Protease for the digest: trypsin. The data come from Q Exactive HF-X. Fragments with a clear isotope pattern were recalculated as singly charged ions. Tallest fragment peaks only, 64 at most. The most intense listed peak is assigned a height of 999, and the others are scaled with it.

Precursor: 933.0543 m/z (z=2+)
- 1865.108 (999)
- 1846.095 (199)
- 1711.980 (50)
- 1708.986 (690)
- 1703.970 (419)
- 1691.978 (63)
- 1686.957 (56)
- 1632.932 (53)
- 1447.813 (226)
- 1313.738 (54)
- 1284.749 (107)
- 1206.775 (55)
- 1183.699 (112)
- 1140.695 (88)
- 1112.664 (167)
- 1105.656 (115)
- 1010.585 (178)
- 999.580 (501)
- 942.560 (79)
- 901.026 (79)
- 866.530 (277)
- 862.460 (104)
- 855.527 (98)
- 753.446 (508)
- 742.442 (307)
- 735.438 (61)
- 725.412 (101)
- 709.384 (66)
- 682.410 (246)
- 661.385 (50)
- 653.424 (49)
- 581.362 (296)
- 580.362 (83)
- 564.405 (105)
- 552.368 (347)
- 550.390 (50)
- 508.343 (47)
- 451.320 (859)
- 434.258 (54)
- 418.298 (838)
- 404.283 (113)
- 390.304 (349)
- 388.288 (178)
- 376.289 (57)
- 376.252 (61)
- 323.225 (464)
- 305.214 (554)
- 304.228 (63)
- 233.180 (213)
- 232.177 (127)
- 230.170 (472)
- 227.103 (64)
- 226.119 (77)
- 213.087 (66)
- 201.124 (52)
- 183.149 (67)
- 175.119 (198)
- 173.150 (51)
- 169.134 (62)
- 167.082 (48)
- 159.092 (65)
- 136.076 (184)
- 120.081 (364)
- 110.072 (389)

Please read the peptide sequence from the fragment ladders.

The precursor's neutral mass is 1864.094 Da, given m/z 933.0543 and charge 2+.

In the y series, reading runs from the C-terminus and begins at water plus a proton (19.018):
y1 451.320: +432.302 = K(+304.21)
y2 552.368: +101.048 = T
y3 742.442: +190.074 = W(+3.99)
y4 855.527: +113.085 = L/I
y5 942.560: +87.033 = S
y6 999.580: +57.020 = G
y7 1112.664: +113.084 = L/I
y8 1183.699: +71.035 = A
y9 1284.749: +101.050 = T
y10 1447.813: +163.064 = Y
Step from the final y ion to the whole peptide (MH+): 417.29 = L/I with the terminal +304.21

b ladder (N-terminus first), start = proton (1.007):
b1 418.298: +417.291 = L/I with the terminal +304.21
b2 581.362: +163.064 = Y
b3 682.410: +101.048 = T
b4 753.446: +71.036 = A
b5 866.530: +113.084 = L/I
b7 1010.585: +144.055 = possibly G + S (order not shown)
b9 1313.738: +303.153 = possibly F + R, or M(+15.99) + R (order not shown)
From the last b ion up to MH+ less water: 533.35 = possibly K(+304.21) + T (order not shown)

Sequence matched: [+304.2071]-IYTAIGSLW[+3.9949]TK[+304.2071] (theoretical mass 1864.096 Da). The masses do not tell L from I, so that choice is not read from the ladders.

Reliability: strong
Peak identities: 136.076 immonium Y, 159.092 immonium W, 201.124 int. SL, 305.214 whole tag, 390.304 a1, 418.298 b1, 451.320 y1, 552.368 y2, 581.362 b2, 682.410 b3, 725.412 y3-17, 735.438 b4-18, 742.442 y3, 753.446 b4, 855.527 y4, 866.530 b5, 942.560 y5, 999.580 y6, 1010.585 b7, 1105.656 b8-18, 1112.664 y7, 1183.699 y8, 1284.749 y9, 1313.738 b9, 1447.813 y10, 1865.108 precursor